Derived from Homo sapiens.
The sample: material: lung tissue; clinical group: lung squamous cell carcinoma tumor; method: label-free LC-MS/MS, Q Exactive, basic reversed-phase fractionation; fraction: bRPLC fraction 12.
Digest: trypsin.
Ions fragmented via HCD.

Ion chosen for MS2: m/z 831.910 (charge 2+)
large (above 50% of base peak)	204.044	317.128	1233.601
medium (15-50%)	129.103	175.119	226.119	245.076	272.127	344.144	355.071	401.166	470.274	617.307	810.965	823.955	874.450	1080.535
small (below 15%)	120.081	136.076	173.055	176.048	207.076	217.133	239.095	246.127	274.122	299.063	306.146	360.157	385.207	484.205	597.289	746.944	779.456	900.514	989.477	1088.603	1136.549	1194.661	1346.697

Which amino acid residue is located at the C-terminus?
Arginine, i.e. R.

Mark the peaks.
204.044 = b1, 1233.601 = y10, 317.128 = b2, 175.119 = y1, 874.450 = y7, 120.081 = imm. F, 989.477 = y8, 176.048 = a1, 306.146 = TGF internal, 360.157 = PFD internal, 1136.549 = y9, 1346.697 = y11

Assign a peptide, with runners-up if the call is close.
[Carbamyl]-C[Carbamidomethyl]ILPFDKETGFHR
Conf.: very strong
Next best: n/a

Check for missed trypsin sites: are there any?
Missed cleavage count: 1; located after K7.

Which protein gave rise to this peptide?
SRA stem-loop-interacting RNA-binding protein, mitochondrial (SLIRP, Q9GZT3), residues 48 to 60.